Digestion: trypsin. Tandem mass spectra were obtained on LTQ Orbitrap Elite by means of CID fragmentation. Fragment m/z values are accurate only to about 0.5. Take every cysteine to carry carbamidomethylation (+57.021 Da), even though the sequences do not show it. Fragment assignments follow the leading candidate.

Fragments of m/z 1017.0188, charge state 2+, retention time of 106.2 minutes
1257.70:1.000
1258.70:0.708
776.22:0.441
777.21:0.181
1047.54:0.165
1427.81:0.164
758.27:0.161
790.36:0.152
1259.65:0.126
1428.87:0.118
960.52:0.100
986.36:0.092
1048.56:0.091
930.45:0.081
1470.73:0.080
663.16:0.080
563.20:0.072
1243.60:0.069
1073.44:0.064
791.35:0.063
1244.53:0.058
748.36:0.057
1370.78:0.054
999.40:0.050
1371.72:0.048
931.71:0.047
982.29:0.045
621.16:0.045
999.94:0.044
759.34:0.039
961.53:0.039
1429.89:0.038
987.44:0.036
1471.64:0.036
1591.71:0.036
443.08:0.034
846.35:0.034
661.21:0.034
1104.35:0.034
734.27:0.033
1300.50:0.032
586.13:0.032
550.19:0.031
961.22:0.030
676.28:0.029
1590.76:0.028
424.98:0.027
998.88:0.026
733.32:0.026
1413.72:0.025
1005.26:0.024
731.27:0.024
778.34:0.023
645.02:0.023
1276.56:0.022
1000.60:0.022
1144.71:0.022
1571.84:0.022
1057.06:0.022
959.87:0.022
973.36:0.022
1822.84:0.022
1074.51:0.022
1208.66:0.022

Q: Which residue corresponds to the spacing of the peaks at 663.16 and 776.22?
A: The step is 113.06; leucine or isoleucine (L/I) has residue mass 113.08 and matches it.

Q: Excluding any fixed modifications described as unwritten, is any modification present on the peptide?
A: The answer is no.

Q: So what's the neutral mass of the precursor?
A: 2032.023 Da, found by subtracting 1.00728 from the m/z and multiplying the difference by 2.

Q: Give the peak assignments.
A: 563.20 = y4 | 676.28 = y5 | 733.32 = y6 | 790.36 = y7 | 960.52 = y9 | 1047.54 = y10 | 1257.70 = y12 | 1370.78 = y13 | 1427.81 = y14 | 1590.76 = y15 | 846.35 = y16++ | 443.08 = b4 | 663.16 = b6 | 776.22 = b7 | 986.36 = b9 | 1073.44 = b10 | 1243.60 = b12 | 1300.50 = b13 | 1470.73 = b15 | 1571.84 = b16 | 758.27 = b7-H2O | 748.36 = a7 | 777.21 = b7 isotope | 791.35 = y7 isotope | 987.44 = b9 isotope | 1048.56 = y10 isotope | 1074.51 = b10 isotope | 1244.53 = b12 isotope | 1258.70 = y12 isotope | 1371.72 = y13 isotope | 1428.87 = y14 isotope | 1471.64 = b15 isotope

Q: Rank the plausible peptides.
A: DPETYGLPISGIGGITTWR
Estimated probability: 99%